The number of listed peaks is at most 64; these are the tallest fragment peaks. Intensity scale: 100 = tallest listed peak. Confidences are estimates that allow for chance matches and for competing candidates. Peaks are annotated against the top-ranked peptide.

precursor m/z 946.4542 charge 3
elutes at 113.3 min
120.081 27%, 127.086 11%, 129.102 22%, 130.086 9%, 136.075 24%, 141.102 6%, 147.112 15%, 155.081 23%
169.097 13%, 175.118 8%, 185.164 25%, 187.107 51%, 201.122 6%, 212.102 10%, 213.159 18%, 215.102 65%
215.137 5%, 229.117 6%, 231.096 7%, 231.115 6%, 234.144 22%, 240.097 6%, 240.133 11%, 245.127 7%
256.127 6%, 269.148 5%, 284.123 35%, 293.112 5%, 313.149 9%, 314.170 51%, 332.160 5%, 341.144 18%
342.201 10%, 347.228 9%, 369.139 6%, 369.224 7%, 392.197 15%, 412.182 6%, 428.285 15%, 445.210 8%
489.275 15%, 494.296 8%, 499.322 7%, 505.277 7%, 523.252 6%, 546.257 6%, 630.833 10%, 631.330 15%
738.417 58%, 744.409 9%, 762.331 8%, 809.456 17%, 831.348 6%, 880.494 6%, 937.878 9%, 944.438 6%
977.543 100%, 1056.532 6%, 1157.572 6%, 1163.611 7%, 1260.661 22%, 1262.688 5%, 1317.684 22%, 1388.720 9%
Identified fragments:
- 120.081: imm F
- 127.086: internal GP-CO
- 129.102: y1-H2O
- 130.086: y1-NH3
- 141.102: internal PA-CO
- 147.112: y1
- 155.081: internal GP
- 169.097: internal PA
- 187.107: a2
- 201.122: internal SI
- 212.102: internal GPG
- 215.102: b2
- 215.137: internal IT
- 231.096: internal TE
- 231.115: internal VM
- 234.144: y2
- 240.133: internal PAA
- 245.127: internal PF
- 284.123: internal PGE
- 314.170: b3
- 332.160: internal VMT
- 341.144: internal GPGE
- 347.228: y3
- 392.197: internal PFF
- 445.210: b4
- 489.275: y9^2
- 494.296: y4
- 505.277: internal PFFI
- 523.252: internal PGEPAA
- 546.257: b5
- 630.833: y12^2
- 631.330: y12^2 iso1
- 738.417: y6
- 762.331: b7
- 809.456: y7
- 831.348: b8-H2O
- 880.494: y8
- 944.438: b9-H2O
- 977.543: y9
- 1163.611: y11
- 1260.661: y12
- 1317.684: y13
- 1388.720: y14
Plausible peptides:
1) DVVMTDTSITEEQAGPGEPAAPFFISK: 99%
Elemental formula: C125H193N29O44S
Calculated monoisotopic mass: 2836.3477 Da
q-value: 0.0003
Source protein: Titin (Ttn, A2ASS6)
Organism: Mus musculus
Precursor neutral mass: 2836.341 Da
Stretches of unproven order: D1-V2, D6-T7, S8-Q13, G17-E18, P22-F23

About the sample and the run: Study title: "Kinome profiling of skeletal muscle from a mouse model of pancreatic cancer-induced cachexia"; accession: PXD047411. Organism of origin: Mus musculus. Sample details: strain: C57BL/6J; material: quadriceps muscle; extract: multiplexed kinase inhibitor bead enrichment. Cleaved with trypsin. Note that the data were acquired on Q Exactive HF with HCD fragmentation.